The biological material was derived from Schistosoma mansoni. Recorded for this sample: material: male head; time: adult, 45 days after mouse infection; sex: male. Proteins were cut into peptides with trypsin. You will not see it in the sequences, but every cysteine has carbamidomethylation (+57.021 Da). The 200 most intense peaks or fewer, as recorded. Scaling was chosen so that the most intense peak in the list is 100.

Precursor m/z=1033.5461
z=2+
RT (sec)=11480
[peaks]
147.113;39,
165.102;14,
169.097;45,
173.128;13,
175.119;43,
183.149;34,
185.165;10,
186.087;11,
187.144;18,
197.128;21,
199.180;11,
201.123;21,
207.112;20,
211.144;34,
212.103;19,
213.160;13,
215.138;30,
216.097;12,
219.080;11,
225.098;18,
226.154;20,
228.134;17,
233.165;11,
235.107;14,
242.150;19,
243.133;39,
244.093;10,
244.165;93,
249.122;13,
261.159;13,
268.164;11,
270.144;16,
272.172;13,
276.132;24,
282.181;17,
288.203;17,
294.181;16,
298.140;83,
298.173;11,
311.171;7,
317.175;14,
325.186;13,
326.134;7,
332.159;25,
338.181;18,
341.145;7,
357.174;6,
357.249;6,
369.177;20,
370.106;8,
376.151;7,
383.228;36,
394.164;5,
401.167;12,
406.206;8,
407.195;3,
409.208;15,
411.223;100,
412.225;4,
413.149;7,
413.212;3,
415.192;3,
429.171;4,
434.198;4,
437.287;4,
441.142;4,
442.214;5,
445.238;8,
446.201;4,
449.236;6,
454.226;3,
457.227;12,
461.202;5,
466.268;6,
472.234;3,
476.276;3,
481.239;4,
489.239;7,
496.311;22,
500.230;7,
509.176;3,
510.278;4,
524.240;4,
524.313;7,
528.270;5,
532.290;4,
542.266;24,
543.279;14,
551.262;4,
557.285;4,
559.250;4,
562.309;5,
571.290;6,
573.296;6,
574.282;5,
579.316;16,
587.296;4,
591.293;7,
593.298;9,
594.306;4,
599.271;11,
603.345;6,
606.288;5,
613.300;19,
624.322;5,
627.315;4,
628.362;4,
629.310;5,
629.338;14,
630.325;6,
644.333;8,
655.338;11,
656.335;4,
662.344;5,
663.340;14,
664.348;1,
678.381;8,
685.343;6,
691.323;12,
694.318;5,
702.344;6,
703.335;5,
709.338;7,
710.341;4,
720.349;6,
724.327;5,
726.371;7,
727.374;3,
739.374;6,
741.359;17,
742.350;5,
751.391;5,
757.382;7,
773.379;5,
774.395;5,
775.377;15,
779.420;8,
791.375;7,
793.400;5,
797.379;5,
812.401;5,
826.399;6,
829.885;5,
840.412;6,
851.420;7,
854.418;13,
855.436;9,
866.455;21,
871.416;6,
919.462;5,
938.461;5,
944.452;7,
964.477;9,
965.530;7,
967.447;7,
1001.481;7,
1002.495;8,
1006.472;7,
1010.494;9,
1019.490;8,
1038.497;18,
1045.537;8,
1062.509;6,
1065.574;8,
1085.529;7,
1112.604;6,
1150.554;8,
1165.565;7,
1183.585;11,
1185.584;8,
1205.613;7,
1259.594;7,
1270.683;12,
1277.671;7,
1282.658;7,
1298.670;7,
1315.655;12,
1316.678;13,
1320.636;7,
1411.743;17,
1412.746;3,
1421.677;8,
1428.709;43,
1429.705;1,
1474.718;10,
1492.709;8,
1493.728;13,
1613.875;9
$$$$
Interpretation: LPAELMAQFTTLEYTIPK (0.90)
Elemental formula: C96H152N20O28S | Monoisotopic mass: 2065.0806 Da | Precursor mass error: -1.4 ppm | Bonds covered: 9 of 17 | Observed mass: 2065.078 Da | Residues whose order the peaks leave open: L1-P2, L5-M6, A7-F9, T10-L12, E13-T15
Peak identities:
- y1, 147.113
- a2, 183.149
- b2, 211.144
- y2-H2O, 226.154
- y2, 244.165
- b3, 282.181
- internal PAE, 298.140
- y3, 357.249
- a4, 383.228
- b4, 411.223
- b4+i, 412.225
- internal PAELM, 542.266
- y5-H2O, 603.345
- internal PAELMA, 613.300
- y11-NH3^2, 662.344
- y9, 1065.574
- b10-NH3, 1085.529
- b11-H2O, 1185.584
- b12-H2O, 1298.670
- b12, 1316.678
- y12, 1411.743
- y12+i, 1412.746
- b13-NH3, 1428.709
- b13-NH3+i, 1429.705